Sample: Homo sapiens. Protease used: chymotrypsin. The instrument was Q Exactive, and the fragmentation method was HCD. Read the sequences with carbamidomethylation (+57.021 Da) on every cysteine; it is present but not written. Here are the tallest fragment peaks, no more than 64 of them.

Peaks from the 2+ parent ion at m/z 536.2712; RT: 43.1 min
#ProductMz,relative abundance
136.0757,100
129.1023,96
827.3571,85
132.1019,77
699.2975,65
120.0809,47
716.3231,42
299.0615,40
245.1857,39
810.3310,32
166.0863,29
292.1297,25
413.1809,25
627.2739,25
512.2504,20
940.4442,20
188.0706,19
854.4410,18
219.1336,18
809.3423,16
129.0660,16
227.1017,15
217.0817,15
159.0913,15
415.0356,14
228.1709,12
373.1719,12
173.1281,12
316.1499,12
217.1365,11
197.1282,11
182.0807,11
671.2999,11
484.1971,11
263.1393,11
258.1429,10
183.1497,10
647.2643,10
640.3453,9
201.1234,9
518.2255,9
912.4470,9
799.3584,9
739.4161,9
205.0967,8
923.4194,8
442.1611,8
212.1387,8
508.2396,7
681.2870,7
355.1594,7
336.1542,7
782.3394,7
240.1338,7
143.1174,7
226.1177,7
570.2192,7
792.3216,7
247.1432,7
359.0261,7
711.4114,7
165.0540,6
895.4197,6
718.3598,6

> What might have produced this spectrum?
KEDYYQIL (very strong, 99%)

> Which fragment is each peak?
{"136.0757": "immonium Y", "827.3571": "b6", "132.1019": "y1", "699.2975": "b5", "245.1857": "y2", "810.3310": "b6-NH3", "940.4442": "b7", "809.3423": "b6-H2O", "373.1719": "b3", "671.2999": "a5", "258.1429": "b2", "518.2255": "b4-H2O", "912.4470": "a7", "799.3584": "a6", "923.4194": "b7-NH3", "442.1611": "internal DYY", "681.2870": "b5-H2O", "355.1594": "b3-H2O", "240.1338": "b2-H2O", "570.2192": "internal DYYQ"}

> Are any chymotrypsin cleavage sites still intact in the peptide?
Yes; the enzyme missed 2, after Y4 and Y5.

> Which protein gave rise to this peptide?
DnaJ homolog subfamily A member 3, mitochondrial (DNAJA3, Q96EY1), residues 91 to 98.

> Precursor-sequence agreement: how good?
theoretical_mz=536.2715; error=-0.5 ppm.